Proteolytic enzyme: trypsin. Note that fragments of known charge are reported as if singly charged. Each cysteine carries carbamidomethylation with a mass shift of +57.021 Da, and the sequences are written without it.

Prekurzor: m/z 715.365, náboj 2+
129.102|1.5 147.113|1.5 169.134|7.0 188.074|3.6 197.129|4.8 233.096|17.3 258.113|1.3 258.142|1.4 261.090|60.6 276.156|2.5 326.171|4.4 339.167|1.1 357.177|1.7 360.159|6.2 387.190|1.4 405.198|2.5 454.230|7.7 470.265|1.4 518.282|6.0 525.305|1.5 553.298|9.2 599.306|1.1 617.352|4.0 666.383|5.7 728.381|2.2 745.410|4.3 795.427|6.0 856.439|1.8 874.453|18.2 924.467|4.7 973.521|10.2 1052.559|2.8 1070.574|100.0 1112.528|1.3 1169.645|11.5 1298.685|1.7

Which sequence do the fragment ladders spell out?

Precursor neutral mass is 1428.715 Da (m/z 715.365, charge state 2+).

The y series goes from the C-terminus, and its starting value is water plus a proton (19.018):
y1 147.113: +128.095 = K
y2 276.156: +129.043 = E
y3 405.198: +129.042 = E
y4 518.282: +113.084 = L/I
y5 617.352: +99.070 = V
y6 745.410: +128.058 = Q
y7 874.453: +129.043 = E
y8 973.521: +99.068 = V
y9 1070.574: +97.053 = P
y10 1169.645: +99.071 = V
y11 1298.685: +129.040 = E
End of the y ladder to MH+: 131.04 = M

b ladder, read from the N-terminal end, beginning with a proton (1.007):
b2 261.090: +260.083 = a gap (could be E + M, in either order)
b3 360.159: +99.069 = V

Result: MEVPVEQVLEEK, 1428.717 Da (calculated). The mass differences alone cannot distinguish L from I.

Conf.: high
Ion assignments:
| m/z | ion |
|---|---|
| 129.102 | y1-H2O |
| 147.113 | y1 |
| 169.134 | internal VP-CO |
| 197.129 | internal VP |
| 233.096 | a2 |
| 258.142 | y2-H2O |
| 261.090 | b2 |
| 276.156 | y2 |
| 326.171 | internal EVP |
| 339.167 | internal VEQ-H2O |
| 357.177 | internal VEQ |
| 360.159 | b3 |
| 387.190 | y3-H2O |
| 405.198 | y3 |
| 454.230 | internal PVEQ |
| 470.265 | internal EQVL |
| 518.282 | y4 |
| 553.298 | internal PVEQV |
| 617.352 | y5 |
| 666.383 | internal PVEQVL |
| 728.381 | y6-NH3 |
| 745.410 | y6 |
| 856.439 | y7-H2O |
| 874.453 | y7 |
| 973.521 | y8 |
| 1052.559 | y9-H2O |
| 1070.574 | y9 |
| 1169.645 | y10 |
| 1298.685 | y11 |